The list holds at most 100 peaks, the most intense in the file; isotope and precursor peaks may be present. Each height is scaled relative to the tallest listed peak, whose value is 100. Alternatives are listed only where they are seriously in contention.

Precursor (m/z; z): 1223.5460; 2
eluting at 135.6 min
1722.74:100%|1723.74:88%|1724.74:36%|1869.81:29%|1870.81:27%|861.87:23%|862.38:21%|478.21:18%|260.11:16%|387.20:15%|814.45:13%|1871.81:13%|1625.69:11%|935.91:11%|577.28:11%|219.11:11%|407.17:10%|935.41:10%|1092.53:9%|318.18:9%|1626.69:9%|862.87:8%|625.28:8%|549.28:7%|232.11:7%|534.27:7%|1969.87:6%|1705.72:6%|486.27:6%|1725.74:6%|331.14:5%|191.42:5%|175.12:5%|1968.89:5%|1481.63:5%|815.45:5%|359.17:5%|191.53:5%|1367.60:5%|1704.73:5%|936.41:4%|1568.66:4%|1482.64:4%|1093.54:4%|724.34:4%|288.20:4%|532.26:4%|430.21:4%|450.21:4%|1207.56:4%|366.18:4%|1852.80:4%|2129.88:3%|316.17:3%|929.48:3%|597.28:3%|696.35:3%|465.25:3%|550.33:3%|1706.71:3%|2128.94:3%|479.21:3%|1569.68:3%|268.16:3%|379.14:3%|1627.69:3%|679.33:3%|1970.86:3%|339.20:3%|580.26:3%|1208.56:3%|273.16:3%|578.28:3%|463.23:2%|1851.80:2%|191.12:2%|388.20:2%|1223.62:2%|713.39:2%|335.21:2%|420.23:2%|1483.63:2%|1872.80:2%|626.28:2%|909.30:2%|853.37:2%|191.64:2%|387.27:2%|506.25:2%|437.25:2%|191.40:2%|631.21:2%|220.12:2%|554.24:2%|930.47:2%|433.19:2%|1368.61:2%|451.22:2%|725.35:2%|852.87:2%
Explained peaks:
y1 175.12
a2 191.12
b2 219.11
b2 isotope 220.12
int. VC[+57.0215]-CO 232.11
int. VC[+57.0215] 260.11
y2 288.20
b3 318.18
int. AVC[+57.0215] 331.14
int. VC[+57.0215]V 359.17
y3 387.27
int. C[+57.0215]VF 407.17
int. AVC[+57.0215]V 430.21
a4 450.21
a4 isotope 451.22
b4 478.21
b4 isotope 479.21
a5 549.28
y4 550.33
b5 577.28
b5 isotope 578.28
int. PGSNC[+57.0215]D 631.21
y5 713.39
b6 724.34
b6 isotope 725.35
y6 814.45
y6 isotope 815.45
y14-H2O^2 852.87
y14-NH3^2 853.37
y14^2 861.87
y14^2 isotope 862.38
y14^2 2nd isotope 862.87
y7 929.48
y15^2 935.41
y15^2 isotope 935.91
y15^2 2nd isotope 936.41
y8 1092.53
y8 isotope 1093.54
y9 1207.56
y9 isotope 1208.56
y10 1367.60
y10 isotope 1368.61
y11 1481.63
y11 isotope 1482.64
y11 2nd isotope 1483.63
y12 1568.66
y13 1625.69
y13 isotope 1626.69
y13 2nd isotope 1627.69
y14-H2O 1704.73
y14-NH3 1705.72
y14-NH3 isotope 1706.71
y14 1722.74
y14 isotope 1723.74
y14 2nd isotope 1724.74
y14 3rd isotope 1725.74
y15-H2O 1851.80
y15-NH3 1852.80
y15 1869.81
y15 isotope 1870.81
y15 2nd isotope 1871.81
y15 3rd isotope 1872.80
y16 1968.89
Match: FAVC[+57.0215]VFPGSNC[+57.0215]DYDTYYVIR
Confidence: confident
Mods: carbamidomethylation on C4 and carbamidomethylation on C11
Chemical formula: C111H156N26O33S2
Theoretical neutral mass: 2445.0770 Da
Explained intensity: 83%
Bond coverage: 18 of 19
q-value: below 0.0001
Protein match: Phosphoribosylformylglycinamidine synthase subunit PurQ (purQ, O67190)
Position in protein: 3-22
Taxon: Aquifex aeolicus
Observed mass: 2445.077 Da

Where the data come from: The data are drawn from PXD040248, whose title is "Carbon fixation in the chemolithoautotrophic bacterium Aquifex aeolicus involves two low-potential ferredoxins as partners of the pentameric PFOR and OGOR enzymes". Sampled organism(s): Aquifex aeolicus. The sample: strain: VF5; material: cells; medium: SME mineral medium with H2/CO2 and thiosulfate; time: late exponential phase; extract: soluble fraction. The enzyme used for digestion was trypsin. Spectra were recorded on Q Exactive using HCD fragmentation.